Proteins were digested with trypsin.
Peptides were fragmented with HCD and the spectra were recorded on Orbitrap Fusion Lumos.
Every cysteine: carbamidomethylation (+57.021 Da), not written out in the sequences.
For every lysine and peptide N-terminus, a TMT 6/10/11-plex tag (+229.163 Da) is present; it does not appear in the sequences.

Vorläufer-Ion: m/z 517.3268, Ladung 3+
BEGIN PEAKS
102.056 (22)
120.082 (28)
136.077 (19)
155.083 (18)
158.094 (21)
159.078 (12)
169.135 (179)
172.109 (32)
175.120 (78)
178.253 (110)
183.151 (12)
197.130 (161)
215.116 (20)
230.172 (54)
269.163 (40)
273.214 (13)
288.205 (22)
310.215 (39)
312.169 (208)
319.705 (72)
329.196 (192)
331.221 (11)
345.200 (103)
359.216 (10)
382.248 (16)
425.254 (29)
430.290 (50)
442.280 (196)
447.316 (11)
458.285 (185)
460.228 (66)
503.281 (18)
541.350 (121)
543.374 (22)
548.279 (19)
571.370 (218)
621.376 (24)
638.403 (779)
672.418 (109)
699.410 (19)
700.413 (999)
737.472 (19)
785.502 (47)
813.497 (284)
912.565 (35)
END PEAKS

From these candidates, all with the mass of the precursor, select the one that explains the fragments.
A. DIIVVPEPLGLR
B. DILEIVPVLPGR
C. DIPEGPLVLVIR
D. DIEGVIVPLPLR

B; DILEIVPVLPGR. Matching the b and y ions to the spectrum gives 5 for A, 13 for B, 4 for C and 4 for D.

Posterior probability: 0.99
Marked peaks: 102.056 immonium E; 155.083 int PG; 158.094 y1-NH3; 169.135 int VP-CO; 175.120 y1; 197.130 int VP; 215.116 y2-NH3; 230.172 tag ion; 310.215 int IVP; 312.169 y3-NH3; 319.705 y6 2+; 329.196 y3; 345.200 b1; 425.254 y4-NH3; 430.290 a2; 442.280 y4; 458.285 b2; 541.350 y5; 543.374 a3; 571.370 b3; 621.376 y6-NH3; 638.403 y6; 672.418 a4; 700.413 b4; 737.472 y7; 785.502 a5; 813.497 b5; 912.565 b6